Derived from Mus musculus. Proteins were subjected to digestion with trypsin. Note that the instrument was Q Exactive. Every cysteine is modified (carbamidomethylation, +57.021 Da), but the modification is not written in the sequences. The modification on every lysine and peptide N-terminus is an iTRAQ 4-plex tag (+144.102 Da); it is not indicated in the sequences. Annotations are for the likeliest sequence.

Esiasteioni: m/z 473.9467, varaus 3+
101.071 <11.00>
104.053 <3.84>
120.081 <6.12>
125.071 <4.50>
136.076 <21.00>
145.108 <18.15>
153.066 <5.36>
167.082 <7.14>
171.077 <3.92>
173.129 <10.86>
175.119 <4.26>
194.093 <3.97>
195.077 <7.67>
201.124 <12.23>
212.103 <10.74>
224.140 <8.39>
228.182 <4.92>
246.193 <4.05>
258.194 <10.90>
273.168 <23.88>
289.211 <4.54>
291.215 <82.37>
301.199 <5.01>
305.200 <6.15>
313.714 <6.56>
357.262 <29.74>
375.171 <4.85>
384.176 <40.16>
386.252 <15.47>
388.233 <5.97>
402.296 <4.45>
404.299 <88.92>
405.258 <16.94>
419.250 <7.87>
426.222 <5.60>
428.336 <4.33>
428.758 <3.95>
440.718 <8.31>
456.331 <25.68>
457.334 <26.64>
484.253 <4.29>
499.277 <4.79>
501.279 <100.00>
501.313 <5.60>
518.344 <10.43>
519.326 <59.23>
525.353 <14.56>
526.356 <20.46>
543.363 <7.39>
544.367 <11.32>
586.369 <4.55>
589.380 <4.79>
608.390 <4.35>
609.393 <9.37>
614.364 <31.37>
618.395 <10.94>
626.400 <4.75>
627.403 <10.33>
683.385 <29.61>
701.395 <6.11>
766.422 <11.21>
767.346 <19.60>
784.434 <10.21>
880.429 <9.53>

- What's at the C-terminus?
  Lysine, i.e. K.

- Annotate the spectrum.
  291.215 -> y_1 +K, 404.299 -> y_2 +L, 519.326 -> y_3 +D, 618.395 -> y_4 +V, 273.168 -> b_1 +Q, 386.252 -> b_2 +I, 501.279 -> b_3 +D, 614.364 -> b_4 +L, 701.395 -> b_5 +S, 501.313 -> y_3-H2O, 484.253 -> b_3-NH3, 683.385 -> b_5-H2O, 784.434 -> b_6-H2O, 586.369 -> a_4, 173.129 -> int LS-CO, 201.124 -> int LS, 101.071 -> Imm-Q, 145.108 -> cleaved tag

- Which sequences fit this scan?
  QIDLSTVDLK
Estimated probability: 99%
Could also be: none

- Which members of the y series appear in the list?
  y1, y2, y3 and y4.